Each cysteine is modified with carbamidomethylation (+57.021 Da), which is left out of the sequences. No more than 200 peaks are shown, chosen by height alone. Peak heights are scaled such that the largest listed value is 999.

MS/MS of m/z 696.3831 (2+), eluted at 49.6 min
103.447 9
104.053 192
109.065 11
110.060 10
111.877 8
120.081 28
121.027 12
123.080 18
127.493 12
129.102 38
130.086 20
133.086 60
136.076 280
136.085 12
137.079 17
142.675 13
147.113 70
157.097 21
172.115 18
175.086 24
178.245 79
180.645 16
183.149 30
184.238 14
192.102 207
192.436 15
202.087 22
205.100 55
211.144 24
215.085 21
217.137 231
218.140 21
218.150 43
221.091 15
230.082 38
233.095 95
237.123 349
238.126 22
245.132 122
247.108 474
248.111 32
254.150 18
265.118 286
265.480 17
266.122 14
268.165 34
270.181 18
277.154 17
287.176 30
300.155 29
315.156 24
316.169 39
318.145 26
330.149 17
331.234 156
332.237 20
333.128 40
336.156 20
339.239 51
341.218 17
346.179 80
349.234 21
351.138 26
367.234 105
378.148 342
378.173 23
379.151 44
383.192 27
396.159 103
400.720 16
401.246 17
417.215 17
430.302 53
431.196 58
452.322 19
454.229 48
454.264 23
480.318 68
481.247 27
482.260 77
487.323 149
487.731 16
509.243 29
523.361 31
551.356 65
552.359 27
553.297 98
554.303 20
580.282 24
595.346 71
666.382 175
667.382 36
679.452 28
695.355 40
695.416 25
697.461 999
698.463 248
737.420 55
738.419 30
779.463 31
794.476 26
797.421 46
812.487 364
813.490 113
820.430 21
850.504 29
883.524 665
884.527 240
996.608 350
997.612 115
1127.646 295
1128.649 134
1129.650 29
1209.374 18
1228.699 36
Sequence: YTMLADPLGVLAK
Assignment confidence: confident
Precursor mass error: -1.0 ppm; Matched intensity: 67%; Cleavages seen: 11 of 12; From protein: Alkyl hydroperoxide reductase C (ahpC, A0A0H5B3W0)
Interpreted peaks:
- y1, 147.11
- y2, 218.15
- y3, 331.23
- y4, 430.30
- y5, 487.32
- y7 2+, 349.23
- y8, 812.49
- y9, 883.52
- y10, 996.61
- y11, 1127.65
- y12, 1228.70
- b2, 265.12
- b3, 396.16
- b4, 509.24
- b5, 580.28
- y1-H2O, 129.10
- y1-NH3, 130.09
- y8-H2O, 794.48
- b2-H2O, 247.11
- b3-H2O, 378.15
- a2, 237.12
- a4, 481.25
- internal GV, 157.10
- internal PL-CO, 183.15
- internal TM-CO, 205.10
- internal PL, 211.14
- internal TM-H2O, 215.09
- internal ML-CO, 217.14
- internal TM, 233.10
- internal ML, 245.13
- internal PLG, 268.17
- internal LGV, 270.18
- internal LAD, 300.16
- internal MLA, 316.17
- internal GVLA, 341.22
- internal TML, 346.18
- internal PLGV, 367.23
- internal DPLG, 383.19
- internal TMLA, 417.22
- internal MLAD, 431.20
- internal PLGVL, 480.32
- internal PLGVLA, 551.36
- Imm-M, 104.05
- Imm-Y, 136.08
- Imm-Y M+1, 137.08
- internal ML-CO M+1, 218.14
- a2 M+1, 238.13
- b2-H2O M+1, 248.11
- b2 M+1, 266.12
- y3 M+1, 332.24
- b3-H2O M+1, 379.15
- internal PLGVLA M+1, 552.36
- y8 M+1, 813.49
- y9 M+1, 884.53
- y10 M+1, 997.61
- y11 M+1, 1128.65
- y11 M+2, 1129.65

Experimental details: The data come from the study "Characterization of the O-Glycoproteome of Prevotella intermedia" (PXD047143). Sampled organism(s): Prevotella intermedia ATCC 25611 = DSM 20706. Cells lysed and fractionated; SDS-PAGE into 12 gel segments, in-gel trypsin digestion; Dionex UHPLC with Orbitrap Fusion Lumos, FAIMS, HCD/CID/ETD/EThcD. The enzyme used for digestion was trypsin. For these measurements the instrument was Orbitrap Fusion Lumos.